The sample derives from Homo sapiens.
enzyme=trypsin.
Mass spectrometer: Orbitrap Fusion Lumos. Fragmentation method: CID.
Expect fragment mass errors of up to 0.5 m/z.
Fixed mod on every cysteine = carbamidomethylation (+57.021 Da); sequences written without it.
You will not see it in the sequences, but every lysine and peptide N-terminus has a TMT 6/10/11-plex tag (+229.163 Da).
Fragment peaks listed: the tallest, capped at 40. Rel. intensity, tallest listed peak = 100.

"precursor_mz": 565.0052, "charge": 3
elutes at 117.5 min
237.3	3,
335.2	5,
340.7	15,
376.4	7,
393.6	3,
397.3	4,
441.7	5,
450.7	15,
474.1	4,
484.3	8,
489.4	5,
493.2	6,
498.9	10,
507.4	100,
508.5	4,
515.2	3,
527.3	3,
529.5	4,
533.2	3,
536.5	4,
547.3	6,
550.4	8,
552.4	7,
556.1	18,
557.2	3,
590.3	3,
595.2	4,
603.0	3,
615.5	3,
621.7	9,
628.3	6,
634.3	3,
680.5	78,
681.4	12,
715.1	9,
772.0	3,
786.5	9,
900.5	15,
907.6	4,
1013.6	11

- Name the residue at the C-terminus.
  Arginine, R.

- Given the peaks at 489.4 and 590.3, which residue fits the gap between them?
  Gap 100.9: threonine (T), residue mass 101.0.

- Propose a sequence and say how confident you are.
  MQTPVNIPVPVLR [high]

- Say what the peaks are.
  484.3 y4 | 680.5 y6 | 340.7 y6^2 | 397.3 y7^2 | 907.6 y8 | 552.4 y10^2 | 603.0 y11^2 | 489.4 b2 | 590.3 b3 | 786.5 b5 | 900.5 b6 | 450.7 b6^2 | 1013.6 b7 | 507.4 b7^2 | 556.1 b8^2 | 681.4 y6+i

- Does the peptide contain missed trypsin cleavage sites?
  Missed sites: 0.

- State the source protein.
  Gem-associated protein 7 (GEMIN7, Q9H840), residues 1 to 13.

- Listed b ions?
  b2, b3, b5, b6, b7 and b8.